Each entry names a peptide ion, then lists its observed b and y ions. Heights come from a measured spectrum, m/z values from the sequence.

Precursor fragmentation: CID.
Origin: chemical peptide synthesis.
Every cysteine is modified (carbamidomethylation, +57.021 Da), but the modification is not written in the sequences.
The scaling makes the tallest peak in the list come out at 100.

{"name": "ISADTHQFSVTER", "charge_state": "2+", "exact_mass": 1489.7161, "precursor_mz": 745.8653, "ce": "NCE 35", "peakList": [[272.160, 3, "b3"], [304.162, 7, "y2"], [313.151, 4, "b6^2+"], [377.180, 2, "b7^2+"], [387.187, 11, "b4"], [405.209, 27, "y3"], [450.714, 2, "b8^2+"], [488.235, 7, "b5"], [494.230, 3, "b9^2+"], [502.251, 22, "y8^2+"], [504.278, 21, "y4"], [543.764, 3, "b10^2+"], [552.775, 51, "y9^2+"], [591.310, 62, "y5"], [594.288, 1, "b11^2+"], [610.289, 17, "y10^2+"], [625.294, 24, "b6"], [645.807, 56, "y11^2+"], [689.323, 52, "y12^2+"], [738.378, 100, "y6"], [753.353, 8, "b7"], [866.437, 91, "y7"], [900.421, 24, "b8"], [987.453, 12, "b9"], [1003.496, 47, "y8"], [1086.521, 14, "b10"], [1104.543, 25, "y9"], [1187.569, 7, "b11"], [1219.570, 8, "y10"], [1290.607, 4, "y11"], [1316.612, 13, "b12"], [1377.639, 2, "y12"]]}

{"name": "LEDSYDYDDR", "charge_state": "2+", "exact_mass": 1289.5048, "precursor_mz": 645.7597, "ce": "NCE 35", "peakList": [[243.134, 21, "b2"], [290.146, 7, "y2"], [342.135, 1, "y5^2+"], [358.161, 10, "b3"], [405.173, 13, "y3"], [423.667, 1, "y6^2+"], [445.193, 9, "b4"], [467.183, 1, "y7^2+"], [524.696, 2, "y8^2+"], [568.236, 23, "y4"], [589.218, 4, "y9^2+"], [608.256, 15, "b5"], [683.263, 52, "y5"], [723.283, 12, "b6"], [846.326, 30, "y6"], [886.346, 6, "b7"], [933.358, 25, "y7"], [1001.373, 6, "b8"], [1048.385, 100, "y8"], [1116.400, 5, "b9"], [1177.428, 5, "y9"]]}

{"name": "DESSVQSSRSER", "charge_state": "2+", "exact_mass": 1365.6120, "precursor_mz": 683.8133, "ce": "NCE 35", "peakList": [[245.077, 3, "b2"], [332.109, 1, "b3"], [361.183, 1, "y6^2+"], [391.194, 3, "y3"], [419.141, 1, "b4"], [425.212, 2, "y7^2+"], [474.746, 1, "y8^2+"], [518.209, 3, "b5"], [518.263, 3, "y9^2+"], [547.295, 1, "y4"], [561.779, 34, "y10^2+"], [596.757, 1, "b11^2+"], [626.300, 100, "y11^2+"], [634.327, 8, "y5"], [646.268, 2, "b6"], [721.359, 1, "y6"], [733.300, 1, "b7"], [820.332, 1, "b8"], [849.417, 2, "y7"], [948.486, 1, "y8"], [976.433, 3, "b9"], [1035.518, 1, "y9"], [1063.465, 1, "b10"], [1122.550, 1, "y10"], [1192.508, 11, "b11"]]}

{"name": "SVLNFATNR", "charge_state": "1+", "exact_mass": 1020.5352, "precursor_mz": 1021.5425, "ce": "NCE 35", "peakList": [[300.192, 3, "b3"], [390.210, 24, "y3"], [414.235, 13, "b4"], [461.247, 44, "y4"], [561.303, 100, "b5"], [608.315, 90, "y5"], [632.340, 49, "b6"], [722.358, 65, "y6"], [733.388, 51, "b7"], [835.442, 31, "y7"], [847.431, 23, "b8"], [934.510, 28, "y8"]]}

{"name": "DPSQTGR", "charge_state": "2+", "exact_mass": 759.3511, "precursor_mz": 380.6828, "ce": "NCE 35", "peakList": [[175.119, 13, "y1"], [213.087, 78, "b2"], [231.127, 4, "y4^2+"], [232.140, 30, "y2"], [274.643, 45, "y5^2+"], [300.119, 26, "b3"], [323.169, 81, "y6^2+"], [333.188, 100, "y3"], [428.178, 26, "b4"], [461.247, 52, "y4"], [529.225, 17, "b5"], [548.279, 100, "y5"], [586.247, 4, "b6"], [645.331, 3, "y6"]]}

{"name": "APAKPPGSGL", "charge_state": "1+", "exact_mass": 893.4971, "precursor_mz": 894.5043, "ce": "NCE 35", "peakList": [[276.155, 1, "y3"], [333.177, 1, "y4"], [368.229, 1, "b4"], [430.230, 9, "y5"], [465.282, 1, "b5"], [527.282, 100, "y6"], [562.335, 1, "b6"], [619.356, 1, "b7"], [655.377, 11, "y7"], [706.388, 4, "b8"], [726.414, 4, "y8"], [763.410, 2, "b9"], [823.467, 1, "y9"]]}

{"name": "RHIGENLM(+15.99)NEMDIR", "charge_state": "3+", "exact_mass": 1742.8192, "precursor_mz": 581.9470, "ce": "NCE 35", "peakList": [[175.119, 4, "y1"], [202.119, 1, "y3^2+"], [204.129, 1, "b3^2+"], [288.203, 51, "y2"], [294.167, 9, "b2"], [297.161, 3, "b5^2+"], [332.160, 3, "y5^2+"], [354.183, 19, "b6^2+"], [389.182, 5, "y6^2+"], [403.230, 10, "y3"], [407.251, 13, "b3"], [410.725, 28, "b7^2+"], [464.273, 4, "b4"], [484.243, 39, "b8^2+"], [519.241, 11, "y8^2+"], [534.270, 25, "y4"], [541.264, 16, "b9^2+"], [593.315, 5, "b5"], [605.785, 30, "b10^2+"], [640.784, 7, "y10^2+"], [663.313, 11, "y5"], [669.295, 8, "y11^2+"], [671.306, 8, "b11^2+"], [707.358, 13, "b6"], [725.837, 14, "y12^2+"], [728.819, 100, "b12^2+"], [777.356, 28, "y6"], [785.361, 14, "b13^2+"], [794.366, 2, "y13^2+"], [820.442, 9, "b7"], [924.391, 10, "y7"], [967.478, 3, "b8"], [1037.475, 1, "y8"], [1081.521, 1, "b9"], [1151.518, 1, "y9"], [1210.563, 1, "b10"], [1337.582, 1, "y11"]]}